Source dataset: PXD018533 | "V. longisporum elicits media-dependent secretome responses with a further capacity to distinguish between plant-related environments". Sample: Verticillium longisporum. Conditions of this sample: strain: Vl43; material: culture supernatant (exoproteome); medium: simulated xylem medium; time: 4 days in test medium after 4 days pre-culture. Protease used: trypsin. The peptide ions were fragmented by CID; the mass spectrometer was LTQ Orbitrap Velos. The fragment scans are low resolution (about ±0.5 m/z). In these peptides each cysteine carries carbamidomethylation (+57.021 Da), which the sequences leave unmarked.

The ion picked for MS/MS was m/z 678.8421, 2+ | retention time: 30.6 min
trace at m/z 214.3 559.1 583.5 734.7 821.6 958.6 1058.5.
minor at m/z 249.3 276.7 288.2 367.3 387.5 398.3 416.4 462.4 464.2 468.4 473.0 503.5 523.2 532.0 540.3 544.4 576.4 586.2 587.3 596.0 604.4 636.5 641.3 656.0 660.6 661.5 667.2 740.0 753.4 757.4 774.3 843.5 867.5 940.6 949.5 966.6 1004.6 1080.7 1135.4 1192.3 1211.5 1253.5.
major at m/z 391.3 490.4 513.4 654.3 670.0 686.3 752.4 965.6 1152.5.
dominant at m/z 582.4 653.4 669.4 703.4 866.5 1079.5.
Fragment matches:
367.3 → y3
468.4 → y4
582.4 → y5
653.4 → y6
752.4 → y7
866.5 → y8
965.6 → y9
1079.5 → y10
540.3 → y10(2+)
391.3 → b3
490.4 → b4
604.4 → b5
703.4 → b6
774.3 → b7
1152.5 → b10
586.2 → b5-H2O
686.3 → b6-NH3
757.4 → b7-NH3
249.3 → a2
462.4 → a4
576.4 → a5
669.4 → precursor-H2O(2+)
583.5 → y5 isotope
654.3 → y6 isotope
753.4 → y7 isotope
867.5 → y8 isotope
966.6 → y9 isotope
1080.7 → y10 isotope
Candidate: LYNVNVANTYGK with an M+1 precursor, 0.85
PTMs: none; Molecular formula: C61H94N16O19; Bonds covered: 9 of 11; Observed mass: 1355.670 Da (M+1 peak); Residues whose order the peaks leave open: L1-Y2, G11-K12